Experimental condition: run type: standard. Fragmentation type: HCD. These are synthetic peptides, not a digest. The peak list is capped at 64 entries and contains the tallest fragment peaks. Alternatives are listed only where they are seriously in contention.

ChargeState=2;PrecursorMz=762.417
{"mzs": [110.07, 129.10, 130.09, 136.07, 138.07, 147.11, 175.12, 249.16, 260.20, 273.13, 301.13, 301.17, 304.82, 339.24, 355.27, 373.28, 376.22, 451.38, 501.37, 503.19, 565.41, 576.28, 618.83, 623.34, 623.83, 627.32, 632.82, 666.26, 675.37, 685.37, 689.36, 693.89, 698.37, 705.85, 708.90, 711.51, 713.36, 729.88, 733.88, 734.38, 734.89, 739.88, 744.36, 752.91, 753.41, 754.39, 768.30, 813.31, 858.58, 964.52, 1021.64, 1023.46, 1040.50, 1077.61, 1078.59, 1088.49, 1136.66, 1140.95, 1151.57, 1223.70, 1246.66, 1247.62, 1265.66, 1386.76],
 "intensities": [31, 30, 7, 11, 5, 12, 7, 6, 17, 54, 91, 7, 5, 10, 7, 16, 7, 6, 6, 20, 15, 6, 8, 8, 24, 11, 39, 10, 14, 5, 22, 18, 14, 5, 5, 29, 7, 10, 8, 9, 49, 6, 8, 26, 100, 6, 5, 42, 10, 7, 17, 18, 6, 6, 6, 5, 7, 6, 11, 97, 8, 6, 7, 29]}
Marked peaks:
- 110.07: imm. H
- 129.10: y1-H2O
- 130.09: y1-NH3
- 136.07: imm. Y
- 147.11: y1
- 260.20: y2
- 273.13: a2
- 301.13: b2
- 339.24: internal PLK
- 355.27: y3-H2O
- 373.28: y3
- 501.37: y4
- 503.19: b4
- 565.41: internal PLKLL
- 576.28: b9^2
- 623.83: b10-H2O^2
- 632.82: b10^2
- 666.26: b5
- 685.37: y11-NH3^2
- 689.36: b11^2
- 693.89: y11^2
- 711.51: y6
- 753.41: parent-H2O^2
- 813.31: b6
- 858.58: y7
- 1021.64: y8
- 1023.46: b8
- 1136.66: y9
- 1151.57: b9
- 1223.70: y10
- 1247.62: b10-NH3
- 1386.76: y11
Plausible peptides: {"HYSDYFPLKLLK": "99%"}
Observed mass: 1522.819 Da
Residues the ladder does not order: P7-L8